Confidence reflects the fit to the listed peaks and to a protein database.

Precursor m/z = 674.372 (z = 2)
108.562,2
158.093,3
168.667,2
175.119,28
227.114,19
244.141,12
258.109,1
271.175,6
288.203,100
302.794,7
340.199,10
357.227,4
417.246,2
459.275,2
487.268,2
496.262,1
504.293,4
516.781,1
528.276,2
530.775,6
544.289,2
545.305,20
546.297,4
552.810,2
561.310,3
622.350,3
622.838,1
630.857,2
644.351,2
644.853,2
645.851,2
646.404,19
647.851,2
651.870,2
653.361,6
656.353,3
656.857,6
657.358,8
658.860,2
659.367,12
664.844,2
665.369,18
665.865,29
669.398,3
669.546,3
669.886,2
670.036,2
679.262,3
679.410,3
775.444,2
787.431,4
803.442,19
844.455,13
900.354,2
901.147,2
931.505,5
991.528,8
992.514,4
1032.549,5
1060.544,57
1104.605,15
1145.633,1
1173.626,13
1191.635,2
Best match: SRLFGLEQEIR
Conf.: very strong
PTMs: none
Backbone bonds with an ion: 9 of 10
Residues the ladder does not order: L6-E7
Peak identities:
108.562,2 none
158.093,3 y1-17
168.667,2 none
175.119,28 y1
227.114,19 b2-17
244.141,12 b2
258.109,1 internal-EQ
271.175,6 y2-17
288.203,100 y2
302.794,7 none
340.199,10 b3-17
357.227,4 b3
417.246,2 y3
459.275,2 none
487.268,2 b4-17
496.262,1 y8^2
504.293,4 b4
516.781,1 none
528.276,2 y4-17
530.775,6 b9^2
544.289,2 b5-17
545.305,20 y4
546.297,4 none
552.810,2 y9^2
561.310,3 b5
622.350,3 y10-17^2
622.838,1 none
630.857,2 y10^2
644.351,2 none
644.853,2 none
645.851,2 none
646.404,19 none
647.851,2 none
651.870,2 none
653.361,6 none
656.353,3 none
656.857,6 none
657.358,8 none
658.860,2 none
659.367,12 none
664.844,2 none
665.369,18 parent-18^2
665.865,29 parent-17^2
669.398,3 none
669.546,3 none
669.886,2 none
670.036,2 none
679.262,3 none
679.410,3 none
775.444,2 a7
787.431,4 y6
803.442,19 b7
844.455,13 y7
900.354,2 none
901.147,2 none
931.505,5 b8
991.528,8 y8
992.514,4 none
1032.549,5 a9
1060.544,57 b9
1104.605,15 y9
1145.633,1 a10
1173.626,13 b10
1191.635,2 none

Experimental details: Sample conditions: run type: standard. MS2 fragmentation method: HCD. Material: synthetic peptides.